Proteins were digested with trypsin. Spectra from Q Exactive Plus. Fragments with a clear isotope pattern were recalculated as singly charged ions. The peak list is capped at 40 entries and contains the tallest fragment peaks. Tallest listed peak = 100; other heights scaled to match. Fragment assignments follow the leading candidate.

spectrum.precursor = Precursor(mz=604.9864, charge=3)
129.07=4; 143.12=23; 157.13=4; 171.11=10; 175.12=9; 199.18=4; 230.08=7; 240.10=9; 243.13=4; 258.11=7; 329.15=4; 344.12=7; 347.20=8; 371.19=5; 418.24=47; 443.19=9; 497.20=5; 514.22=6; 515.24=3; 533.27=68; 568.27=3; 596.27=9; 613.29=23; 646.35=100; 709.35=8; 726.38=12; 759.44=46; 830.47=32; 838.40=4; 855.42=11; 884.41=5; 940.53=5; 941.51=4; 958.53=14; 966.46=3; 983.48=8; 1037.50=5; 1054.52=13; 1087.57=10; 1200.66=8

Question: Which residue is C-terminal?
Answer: Arginine (R).

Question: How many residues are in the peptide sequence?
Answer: It contains 17 residues.

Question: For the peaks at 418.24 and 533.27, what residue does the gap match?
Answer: The step is 115.03; aspartate (D) has residue mass 115.03 and matches it.

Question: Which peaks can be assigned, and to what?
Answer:
175.12  y1+ +R
347.20  y3+ +AT
418.24  y4+ +A
533.27  y5+ +D
646.35  y6+ +L
759.44  y7+ +I
830.47  y8+ +A
958.53  y9+ +Q
1087.57  y10+ +E
1200.66  y11+ +L
171.11  b2+ +AV
514.22  b5+ +NDN
613.29  b6+ +V
726.38  b7+ +L
855.42  b8+ +E
983.48  b9+ +Q
1054.52  b10+ +A
940.53  y9-H2O+
941.51  y9-NH3+
497.20  b5-NH3+
596.27  b6-NH3+
709.35  b7-NH3+
838.40  b8-NH3+
966.46  b9-NH3+
1037.50  b10-NH3+
143.12  a2+
230.08  int(ND)
240.10  int(EQ-H2O)
243.13  int(LE)
258.11  int(EQ)
329.15  int(VND)
344.12  int(NDN)
371.19  int(LEQ)
443.19  int(VNDN)

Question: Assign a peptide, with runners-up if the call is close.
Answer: AVNDNVLEQAILDAATR
Confidence: almost certain
Not ruled out: none found

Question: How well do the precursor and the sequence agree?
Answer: Referenced to the computed m/z of 604.9865, the error is -0.2 ppm.

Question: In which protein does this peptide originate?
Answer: DUF2891 domain-containing protein (HWQ14_16250, A0A7H8UI04), residues 181 to 197.